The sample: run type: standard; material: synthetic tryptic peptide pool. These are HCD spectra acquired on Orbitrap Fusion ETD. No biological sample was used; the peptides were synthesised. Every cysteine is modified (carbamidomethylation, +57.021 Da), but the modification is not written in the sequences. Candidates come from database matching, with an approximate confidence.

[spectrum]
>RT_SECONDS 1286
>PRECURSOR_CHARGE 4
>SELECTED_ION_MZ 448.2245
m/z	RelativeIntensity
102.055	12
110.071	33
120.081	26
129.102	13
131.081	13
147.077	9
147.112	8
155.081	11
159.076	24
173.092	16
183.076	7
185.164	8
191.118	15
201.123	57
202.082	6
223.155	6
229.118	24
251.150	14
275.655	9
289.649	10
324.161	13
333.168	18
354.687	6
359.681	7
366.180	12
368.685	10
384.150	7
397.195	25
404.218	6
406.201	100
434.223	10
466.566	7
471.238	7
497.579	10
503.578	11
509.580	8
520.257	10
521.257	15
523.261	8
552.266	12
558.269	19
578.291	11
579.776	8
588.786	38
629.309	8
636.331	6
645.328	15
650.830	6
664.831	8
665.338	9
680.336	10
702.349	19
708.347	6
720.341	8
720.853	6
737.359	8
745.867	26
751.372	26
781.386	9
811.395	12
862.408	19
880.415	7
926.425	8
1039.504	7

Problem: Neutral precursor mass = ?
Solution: 1788.869 Da, from (m/z − 1.00728) × 4.

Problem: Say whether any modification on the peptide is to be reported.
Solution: Nope.

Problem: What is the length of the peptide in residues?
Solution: Residues: 16.

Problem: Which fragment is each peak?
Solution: 147.077 (y2); 811.395 (y7); 406.201 (y7^2); 926.425 (y8); 1039.504 (y9); 520.257 (y9^2); 588.786 (y10^2); 645.328 (y11^2); 702.349 (y12^2); 745.867 (y13^2); 497.579 (y13^3); 781.386 (y14^2); 521.257 (y14^3); 229.118 (b2); 751.372 (b7); 397.195 (y7-H2O^2); 579.776 (y10-H2O^2); 737.359 (y13-NH3^2); 201.123 (a2); 131.081 (int(AS-CO)); 159.076 (int(AS)); 202.082 (int(SN)); 223.155 (int(LH-CO)); 251.150 (int(LH)); 366.180 (int(HLD)); 578.291 (int(HRFH)); 102.055 (imm E); 110.071 (imm H); 120.081 (imm F)

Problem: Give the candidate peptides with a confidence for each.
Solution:
1. VEASNLHLDHRFHSAG | secure